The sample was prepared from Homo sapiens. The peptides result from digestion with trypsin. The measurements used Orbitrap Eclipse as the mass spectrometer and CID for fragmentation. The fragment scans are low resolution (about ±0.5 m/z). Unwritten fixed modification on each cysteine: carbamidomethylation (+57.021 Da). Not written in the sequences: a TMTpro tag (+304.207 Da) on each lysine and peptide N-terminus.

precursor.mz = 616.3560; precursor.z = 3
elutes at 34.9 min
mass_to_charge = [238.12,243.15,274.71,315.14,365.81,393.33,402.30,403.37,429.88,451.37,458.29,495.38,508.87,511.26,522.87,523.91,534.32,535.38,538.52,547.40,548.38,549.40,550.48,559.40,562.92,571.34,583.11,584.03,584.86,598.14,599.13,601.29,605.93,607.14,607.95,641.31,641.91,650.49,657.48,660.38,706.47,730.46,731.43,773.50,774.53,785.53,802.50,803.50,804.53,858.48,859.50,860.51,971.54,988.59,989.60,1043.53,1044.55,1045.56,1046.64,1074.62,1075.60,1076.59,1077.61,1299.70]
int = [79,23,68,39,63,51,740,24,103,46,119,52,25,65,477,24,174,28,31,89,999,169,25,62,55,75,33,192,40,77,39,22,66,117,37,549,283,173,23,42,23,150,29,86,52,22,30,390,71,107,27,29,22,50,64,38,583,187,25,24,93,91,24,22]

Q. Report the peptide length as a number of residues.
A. 12 residues in total.

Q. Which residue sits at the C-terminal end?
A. Residue: lysine (K).

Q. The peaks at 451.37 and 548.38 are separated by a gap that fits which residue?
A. The spacing comes out at 97.01. That corresponds to proline (P), residue mass 97.05.

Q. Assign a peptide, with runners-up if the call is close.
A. TQPVQGEPSAPK
Estimated confidence: very strong, 99%
Close rivals: n/a

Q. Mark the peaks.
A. 451.37 = y1; 548.38 = y2; 274.71 = y2(2+); 706.47 = y4; 803.50 = y5; 402.30 = y5(2+); 989.60 = y7; 495.38 = y7(2+); 559.40 = y8(2+); 657.48 = y10(2+); 534.32 = b2; 730.46 = b4; 858.48 = b5; 429.88 = b5(2+); 1044.55 = b7; 522.87 = b7(2+); 571.34 = b8(2+); 1299.70 = b10; 650.49 = b10(2+); 785.53 = y5-H2O; 971.54 = y7-H2O; 605.93 = b9-H2O(2+); 641.31 = b10-H2O(2+); 535.38 = b2 iso1; 549.40 = y2 iso1; 731.43 = b4 iso1; 804.53 = y5 iso1; 859.50 = b5 iso1; 1045.56 = b7 iso1

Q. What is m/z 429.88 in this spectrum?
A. m/z 429.88 is due to b5(2+), that is, the first 5 residues (TQPVQ), charge 2+.

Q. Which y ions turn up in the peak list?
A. y1, y2, y4, y5, y7, y8 and y10.

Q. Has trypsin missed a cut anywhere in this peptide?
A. No missed cleavages.

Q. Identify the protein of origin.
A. Neural cell adhesion molecule 1 (NCAM1, P13591), residues 605 to 616.